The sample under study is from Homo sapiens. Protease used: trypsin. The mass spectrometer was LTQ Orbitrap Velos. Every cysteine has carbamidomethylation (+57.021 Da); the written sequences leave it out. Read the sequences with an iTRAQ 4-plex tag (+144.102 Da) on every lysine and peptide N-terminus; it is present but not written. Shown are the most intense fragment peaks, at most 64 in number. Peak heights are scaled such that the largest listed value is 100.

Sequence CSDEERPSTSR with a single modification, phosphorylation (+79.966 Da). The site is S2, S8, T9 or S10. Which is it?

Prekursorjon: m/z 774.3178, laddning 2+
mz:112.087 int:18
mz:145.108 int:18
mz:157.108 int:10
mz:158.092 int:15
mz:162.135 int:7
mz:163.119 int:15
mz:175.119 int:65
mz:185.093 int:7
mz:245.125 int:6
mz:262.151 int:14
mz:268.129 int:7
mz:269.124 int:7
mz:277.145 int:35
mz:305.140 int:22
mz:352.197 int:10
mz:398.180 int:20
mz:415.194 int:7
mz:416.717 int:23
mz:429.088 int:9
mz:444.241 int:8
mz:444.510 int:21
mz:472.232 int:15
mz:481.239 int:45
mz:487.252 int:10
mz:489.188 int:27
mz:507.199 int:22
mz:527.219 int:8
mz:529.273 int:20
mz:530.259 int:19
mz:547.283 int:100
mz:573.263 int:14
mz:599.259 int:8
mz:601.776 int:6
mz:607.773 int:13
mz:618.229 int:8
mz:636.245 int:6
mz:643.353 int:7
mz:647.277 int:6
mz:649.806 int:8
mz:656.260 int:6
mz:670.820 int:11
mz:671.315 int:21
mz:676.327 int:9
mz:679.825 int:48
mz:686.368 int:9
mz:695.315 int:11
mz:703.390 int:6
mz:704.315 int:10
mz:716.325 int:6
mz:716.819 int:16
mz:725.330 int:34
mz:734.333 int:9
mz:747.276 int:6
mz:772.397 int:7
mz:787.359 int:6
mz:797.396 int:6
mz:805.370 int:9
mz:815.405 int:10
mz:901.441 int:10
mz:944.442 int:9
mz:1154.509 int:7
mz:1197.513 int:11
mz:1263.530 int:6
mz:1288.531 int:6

The modification lies on S2, hence CS(+79.97)DEERPSTSR. The evidence from y_7++ at 416.717, y_8++ at 481.239 and y_5 at 547.283 fits S2 and not S8. A modification at S2 accounts for y_7++ at 416.717, y_8++ at 481.239 and y_5 at 547.283, whereas one at T9 does not. Judged by y_7++ at 416.717, y_8++ at 481.239 and y_5 at 547.283, the fit is to S2 and not to S10.

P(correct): 99%
Labelled peaks:
m/z 112.087: imm. R-NH3
m/z 145.108: cleaved tag
m/z 157.108: y_1-H2O
m/z 158.092: y_1-NH3
m/z 175.119: y_1
m/z 185.093: int. PS
m/z 245.125: y_2-NH3
m/z 262.151: y_2
m/z 277.145: a_1
m/z 305.140: b_1
m/z 352.197: y_6++
m/z 415.194: int. EER
m/z 416.717: y_7++
m/z 472.232: y_8-H2O++
m/z 481.239: y_8++
m/z 489.188: b_3-H3PO4
m/z 529.273: y_5-H2O
m/z 530.259: y_5-NH3
m/z 547.283: y_5
m/z 573.263: y_10-H3PO4++
m/z 618.229: b_4-H3PO4
m/z 703.390: y_6
m/z 725.330: prec-H3PO4++
m/z 747.276: b_5-H3PO4
m/z 815.405: y_7-NH3
m/z 944.442: y_8-NH3